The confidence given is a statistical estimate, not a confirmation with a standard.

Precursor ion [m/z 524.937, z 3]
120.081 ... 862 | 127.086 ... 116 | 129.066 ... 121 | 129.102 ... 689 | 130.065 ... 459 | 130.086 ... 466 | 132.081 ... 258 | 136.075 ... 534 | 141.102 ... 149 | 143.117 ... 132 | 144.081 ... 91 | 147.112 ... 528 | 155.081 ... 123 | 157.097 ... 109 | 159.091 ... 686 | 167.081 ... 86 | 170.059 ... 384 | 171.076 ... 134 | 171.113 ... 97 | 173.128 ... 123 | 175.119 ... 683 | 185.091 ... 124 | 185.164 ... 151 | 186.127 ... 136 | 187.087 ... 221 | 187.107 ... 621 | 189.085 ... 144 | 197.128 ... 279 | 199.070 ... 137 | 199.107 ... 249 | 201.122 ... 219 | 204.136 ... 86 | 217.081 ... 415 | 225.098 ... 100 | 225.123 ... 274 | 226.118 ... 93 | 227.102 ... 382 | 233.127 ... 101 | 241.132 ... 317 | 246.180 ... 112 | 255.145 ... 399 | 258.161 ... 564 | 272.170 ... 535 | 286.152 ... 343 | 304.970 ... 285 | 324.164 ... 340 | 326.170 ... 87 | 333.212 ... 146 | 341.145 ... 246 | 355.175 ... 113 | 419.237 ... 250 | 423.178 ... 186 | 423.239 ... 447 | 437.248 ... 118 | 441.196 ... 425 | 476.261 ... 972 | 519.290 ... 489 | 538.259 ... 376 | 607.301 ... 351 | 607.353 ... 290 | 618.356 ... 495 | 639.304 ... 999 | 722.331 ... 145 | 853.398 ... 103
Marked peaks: 129.102 [y1-H2O] | 130.086 [y1-NH3] | 147.112 [y1] | 159.091 [imm. W] | 246.180 [y2] | 258.161 [a2] | 286.152 [b2] | 333.212 [y3] | 519.290 [y4] | 618.356 [y5]
Candidate: WVPENSEIVWSVK (prob. 0.99)
Monoisotopic mass: 1571.7984 Da | Explained intensity: 23% | Bond coverage: 6 of 12 | Protein's organism: Mus musculus | Measured neutral mass: 1571.789 Da | Residues whose order the peaks leave open: W1-V2, P3-I8

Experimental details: organism=Mus musculus. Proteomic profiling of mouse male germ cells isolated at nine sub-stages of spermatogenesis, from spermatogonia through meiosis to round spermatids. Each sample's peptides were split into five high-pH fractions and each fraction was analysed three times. Sample details: material: male germ cells; fraction: fraction 3. Proteins were proteolysed with trypsin. Precursors were fragmented using HCD; instrument: Q Exactive HF.